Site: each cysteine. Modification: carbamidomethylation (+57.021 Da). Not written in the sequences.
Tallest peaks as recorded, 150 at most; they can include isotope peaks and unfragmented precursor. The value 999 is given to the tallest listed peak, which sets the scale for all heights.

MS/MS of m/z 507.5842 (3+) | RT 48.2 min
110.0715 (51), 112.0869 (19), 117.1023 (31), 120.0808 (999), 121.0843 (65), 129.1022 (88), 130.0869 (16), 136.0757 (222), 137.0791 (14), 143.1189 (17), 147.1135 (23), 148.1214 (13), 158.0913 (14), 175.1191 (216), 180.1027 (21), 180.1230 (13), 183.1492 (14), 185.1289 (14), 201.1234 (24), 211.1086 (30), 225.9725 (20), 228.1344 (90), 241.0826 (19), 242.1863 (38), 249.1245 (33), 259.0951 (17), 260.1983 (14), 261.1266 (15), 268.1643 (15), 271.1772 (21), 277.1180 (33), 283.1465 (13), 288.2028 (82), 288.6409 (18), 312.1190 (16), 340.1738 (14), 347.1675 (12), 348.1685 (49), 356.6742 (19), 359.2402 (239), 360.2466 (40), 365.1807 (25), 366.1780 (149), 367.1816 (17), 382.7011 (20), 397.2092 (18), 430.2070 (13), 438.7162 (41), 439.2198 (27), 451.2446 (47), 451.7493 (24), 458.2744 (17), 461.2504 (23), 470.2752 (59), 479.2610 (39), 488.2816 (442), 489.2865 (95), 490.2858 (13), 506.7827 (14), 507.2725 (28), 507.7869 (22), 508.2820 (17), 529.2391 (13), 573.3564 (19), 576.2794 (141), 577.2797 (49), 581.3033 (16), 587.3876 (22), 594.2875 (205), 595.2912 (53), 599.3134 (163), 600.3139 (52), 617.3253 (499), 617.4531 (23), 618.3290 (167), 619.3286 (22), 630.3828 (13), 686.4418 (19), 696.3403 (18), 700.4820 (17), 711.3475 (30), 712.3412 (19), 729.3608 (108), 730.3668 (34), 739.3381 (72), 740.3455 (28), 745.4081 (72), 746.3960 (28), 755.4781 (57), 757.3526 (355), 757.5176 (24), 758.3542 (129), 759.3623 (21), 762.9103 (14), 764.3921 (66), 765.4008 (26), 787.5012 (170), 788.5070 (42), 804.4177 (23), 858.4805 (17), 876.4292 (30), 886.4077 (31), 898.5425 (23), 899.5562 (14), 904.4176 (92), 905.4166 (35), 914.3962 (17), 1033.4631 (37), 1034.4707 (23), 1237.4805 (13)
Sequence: EVHLDYFEEAIR (99%)
Error: +0.0 ppm; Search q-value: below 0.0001; Measured neutral mass: 1519.731 Da
Peak assignments: imm. H at 110.0715, imm. R-NH3 at 112.0869, imm. F at 120.0808, imm. F iso1 at 121.0843, imm. Y at 136.0757, imm. Y iso1 at 137.0791, y1-NH3 at 158.0913, y1 at 175.1191, y3++ at 180.1230, AI internal at 185.1289, a2 at 201.1234, b2-H2O at 211.1086, FE-CO internal at 249.1245, y2-NH3 at 271.1772, FE internal at 277.1180, y2 at 288.2028, b5-H2O++ at 288.6409, b3-H2O at 348.1685, y3 at 359.2402, y3 iso1 at 360.2466, b3 at 366.1780, b3 iso1 at 367.1816, y6++ at 382.7011, b4-H2O at 461.2504, y4-H2O at 470.2752, b4 at 479.2610, y4 at 488.2816, y4 iso1 at 489.2865, y4 iso2 at 490.2858, HLDY internal at 529.2391, b5-H2O at 576.2794, b5-H2O iso1 at 577.2797, b5 at 594.2875, b5 iso1 at 595.2912, y5-H2O at 599.3134, y5-H2O iso1 at 600.3139, y5 at 617.3253, y5 iso1 at 618.3290, y5 iso2 at 619.3286, a6 at 729.3608, a6 iso1 at 730.3668, b6-H2O at 739.3381, b6-H2O iso1 at 740.3455, b6 at 757.3526, b6 iso1 at 758.3542, b6 iso2 at 759.3623, y6 at 764.3921, y6 iso1 at 765.4008, a7 at 876.4292, b7-H2O at 886.4077, b7 at 904.4176, b7 iso1 at 905.4166, b8 at 1033.4631, b8 iso1 at 1034.4707

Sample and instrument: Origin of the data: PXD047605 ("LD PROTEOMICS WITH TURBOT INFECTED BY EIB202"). Material from Scophthalmus maximus was analysed. Sample conditions: material: liver lipid droplets; time: 48 hours post-injection; treatment: PBS injection (control). Protein digestion was performed with trypsin. Instrument = Q Exactive HF; fragmentation = HCD.